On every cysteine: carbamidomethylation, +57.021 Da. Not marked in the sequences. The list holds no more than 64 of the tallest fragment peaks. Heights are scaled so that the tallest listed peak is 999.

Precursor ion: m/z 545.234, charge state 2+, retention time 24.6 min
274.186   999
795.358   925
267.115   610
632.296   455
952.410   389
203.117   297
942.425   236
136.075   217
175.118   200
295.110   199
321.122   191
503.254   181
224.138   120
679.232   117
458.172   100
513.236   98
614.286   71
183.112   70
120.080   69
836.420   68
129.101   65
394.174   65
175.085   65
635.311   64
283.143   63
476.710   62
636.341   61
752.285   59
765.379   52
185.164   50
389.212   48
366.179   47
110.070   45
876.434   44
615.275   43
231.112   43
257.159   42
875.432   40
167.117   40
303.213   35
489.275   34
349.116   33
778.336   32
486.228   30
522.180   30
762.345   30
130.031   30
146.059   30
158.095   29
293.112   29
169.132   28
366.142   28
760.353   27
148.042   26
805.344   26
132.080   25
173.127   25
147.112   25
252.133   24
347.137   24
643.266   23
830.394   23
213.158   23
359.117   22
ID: M(+15.99)FYENDVR (99%)
Modifications: oxidation on M1 | Theoretical neutral mass: 1088.4597 Da | Explained intensity: 66% | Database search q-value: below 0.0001 | From protein: Phenylalanine--tRNA ligase alpha subunit (pheS, A5FLW1) | Precursor neutral mass: 1088.453 Da | Order not shown by the fragments: none
Assignments:
| m/z | ion |
|---|---|
| 120.080 | F immonium |
| 136.075 | Y immonium |
| 175.118 | y1 |
| 231.112 | b2-CH4SO |
| 252.133 | y4²⁺ |
| 257.159 | y2-NH3 |
| 267.115 | a2 |
| 274.186 | y2 |
| 293.112 | internal-YE |
| 295.110 | b2 |
| 359.117 | internal-END |
| 389.212 | y3 |
| 394.174 | b3-CH4SO |
| 458.172 | b3 |
| 486.228 | y4-NH3 |
| 503.254 | y4 |
| 513.236 | parent-CH4SO²⁺ |
| 522.180 | internal-YEND |
| 614.286 | y5-H2O |
| 615.275 | y5-NH3 |
| 632.296 | y5 |
| 752.285 | b6-CH4SO |
| 778.336 | y6-NH3 |
| 795.358 | y6 |
| 942.425 | y7 |

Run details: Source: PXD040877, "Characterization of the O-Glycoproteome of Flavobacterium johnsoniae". organism=Flavobacterium johnsoniae UW101. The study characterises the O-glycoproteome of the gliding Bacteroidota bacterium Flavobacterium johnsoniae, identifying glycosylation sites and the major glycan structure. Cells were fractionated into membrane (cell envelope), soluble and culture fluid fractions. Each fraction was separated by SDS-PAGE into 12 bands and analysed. Sample details: strain: UW101; material: soluble fraction; extract: SDS-PAGE gel bands, trypsin digest. Digestion: trypsin. The instrument was Orbitrap Fusion Lumos.